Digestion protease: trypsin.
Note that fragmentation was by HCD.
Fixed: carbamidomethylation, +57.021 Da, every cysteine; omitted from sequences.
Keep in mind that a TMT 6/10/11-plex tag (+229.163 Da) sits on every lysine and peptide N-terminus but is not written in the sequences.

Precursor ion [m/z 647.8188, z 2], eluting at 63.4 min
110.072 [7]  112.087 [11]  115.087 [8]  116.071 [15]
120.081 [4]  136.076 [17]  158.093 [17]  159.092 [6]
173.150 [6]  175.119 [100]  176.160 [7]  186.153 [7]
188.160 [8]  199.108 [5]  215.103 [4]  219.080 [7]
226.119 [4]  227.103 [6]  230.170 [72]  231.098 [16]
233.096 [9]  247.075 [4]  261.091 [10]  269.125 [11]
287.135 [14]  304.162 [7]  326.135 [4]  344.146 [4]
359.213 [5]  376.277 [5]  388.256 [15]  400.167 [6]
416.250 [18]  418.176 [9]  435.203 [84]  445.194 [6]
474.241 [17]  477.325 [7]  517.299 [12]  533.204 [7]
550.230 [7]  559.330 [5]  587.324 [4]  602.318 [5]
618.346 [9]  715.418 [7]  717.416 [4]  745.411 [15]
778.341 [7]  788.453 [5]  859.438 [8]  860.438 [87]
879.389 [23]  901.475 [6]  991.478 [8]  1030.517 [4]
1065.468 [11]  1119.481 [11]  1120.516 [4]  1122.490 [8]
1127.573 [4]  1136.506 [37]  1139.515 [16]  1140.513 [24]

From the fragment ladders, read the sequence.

The precursor, m/z 647.8188 with charge state 2+, has neutral mass 1293.623 Da.

y ions: C-terminus first, starting mass water plus a proton (19.018):
y1 175.119: +156.101 = R
y2 304.162: +129.043 = E
y3 435.203: +131.041 = M
y4 550.230: +115.027 = D
y6 778.341: +228.111 = possibly D + L/I, or E + V, or M + P
y7 879.389: +101.048 = T
What remains between the final y ion and the whole peptide (MH+)? 415.24 = W with the terminal +229.16

From the N-terminus, the b series, with one proton (1.007) as its origin:
b1 416.250: +415.243 = W with the terminal +229.16
b2 517.299: +101.049 = T
b4 745.411: +228.112 = possibly D + L/I, or E + V, or M + P
b5 860.438: +115.027 = D
b6 991.478: +131.040 = M
b7 1120.516: +129.038 = E
Spacing between the final b ion and MH+ minus water: 156.10 = R

Combined: WT[228.112 Da]DMER. These steps give only the mass of each gap.

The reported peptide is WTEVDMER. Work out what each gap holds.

EV weighs 228.111, for the gap of 228.112.
Total: 1293.623 Da calculated, 1293.623 Da from the precursor.

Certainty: confident, 99%
Peak assignments: 175.119 y1, 860.438 b5, 435.203 y3, 230.170 whole tag, 879.389 y7, 416.250 b1, 158.093 y1-NH3, 231.098 int(TE), 745.411 b4, 388.256 a1, 287.135 y2-NH3, 517.299 b2, 112.087 immonium R-NH3, 261.091 int(ME), 418.176 y3-NH3, 618.346 a3, 233.096 int(ME-CO), 991.478 b6, 533.204 y4-NH3, 550.230 y4, 778.341 y6, 304.162 y2, 219.080 int(DM-CO), 445.194 int(TEVD), 159.092 immonium W, 247.075 int(DM), 326.135 int(EVD-H2O), 344.146 int(EVD), 717.416 a4, 215.103 int(VD), 1120.516 b7